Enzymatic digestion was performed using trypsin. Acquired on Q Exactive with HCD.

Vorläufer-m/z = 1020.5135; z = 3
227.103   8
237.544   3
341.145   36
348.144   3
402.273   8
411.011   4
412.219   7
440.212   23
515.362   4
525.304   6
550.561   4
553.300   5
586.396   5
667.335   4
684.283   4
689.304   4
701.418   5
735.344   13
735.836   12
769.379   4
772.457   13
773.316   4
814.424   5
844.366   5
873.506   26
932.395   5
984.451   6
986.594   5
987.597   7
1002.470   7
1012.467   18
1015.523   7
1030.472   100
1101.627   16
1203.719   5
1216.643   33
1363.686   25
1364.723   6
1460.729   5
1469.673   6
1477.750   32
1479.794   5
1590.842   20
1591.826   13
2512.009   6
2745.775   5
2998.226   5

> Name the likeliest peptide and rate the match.
KEAVGDDESVPENVLNFDDLTADALAALK
Assignment confidence: very high

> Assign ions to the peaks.
int PE 227.103
int PEN 341.145
y4+ 402.273
int VPEN 440.212
y5+ 515.362
int PENVL 553.300
y6+ 586.396
y7+ 701.418
b14++ 735.344
y8+ 772.457
b8+ 844.366
y9+ 873.506
y10+ 986.594
a10+ 1002.470
b10-H2O+ 1012.467
y19++ 1015.523
b10+ 1030.472
y11+ 1101.627
y12+ 1216.643
y13+ 1363.686
y14-NH3+ 1460.729
b14+ 1469.673
y14+ 1477.750
y15+ 1590.842